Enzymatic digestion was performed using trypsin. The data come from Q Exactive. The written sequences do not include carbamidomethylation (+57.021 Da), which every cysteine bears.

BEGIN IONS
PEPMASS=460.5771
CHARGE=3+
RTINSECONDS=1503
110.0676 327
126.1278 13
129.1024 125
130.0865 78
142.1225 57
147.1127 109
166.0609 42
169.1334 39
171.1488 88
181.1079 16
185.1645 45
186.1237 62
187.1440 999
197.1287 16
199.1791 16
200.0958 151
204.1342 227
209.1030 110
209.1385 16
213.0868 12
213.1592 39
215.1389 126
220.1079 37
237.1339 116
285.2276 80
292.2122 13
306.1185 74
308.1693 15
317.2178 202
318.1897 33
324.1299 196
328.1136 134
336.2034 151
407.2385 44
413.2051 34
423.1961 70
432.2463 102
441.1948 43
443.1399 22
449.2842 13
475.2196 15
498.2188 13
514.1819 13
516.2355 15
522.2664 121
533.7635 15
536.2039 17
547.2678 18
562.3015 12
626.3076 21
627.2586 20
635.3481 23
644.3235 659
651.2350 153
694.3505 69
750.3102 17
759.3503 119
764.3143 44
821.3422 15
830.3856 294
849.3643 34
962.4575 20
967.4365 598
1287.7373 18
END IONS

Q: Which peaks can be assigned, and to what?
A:
ion	m/z
y1-H2O	129.10
y1-NH3	130.09
y1	147.11
internal-HA-CO	181.11
internal-LV-CO	185.16
y2-H2O	186.12
a2	187.14
b2-H2O	197.13
y2	204.13
internal-HA	209.10
internal-VH-CO	209.14
internal-DP	213.09
internal-LV	213.16
b2	215.14
internal-VH	237.13
internal-VHA	308.17
y3	317.22
internal-HAD	324.13
internal-DPD	328.11
internal-VVH	336.20
internal-VVHA	407.24
internal-VHAD	423.20
y4	432.25
internal-PDDL	441.19
internal-DPDD	443.14
internal-LVVH	449.28
y9-H2O++	475.22
internal-PDDLG	498.22
y10++	533.76
y5	547.27
y6-H2O	626.31
y6	644.32
y7	759.35
y8	830.39

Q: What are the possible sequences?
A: TLVVHADPDDLGK [very strong, 99%]

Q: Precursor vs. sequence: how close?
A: m/z (calc) = 460.5770; error = +0.2 ppm.

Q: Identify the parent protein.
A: Superoxide dismutase [Cu-Zn] (409398, A0A7M6UDS2), residues 114 to 126.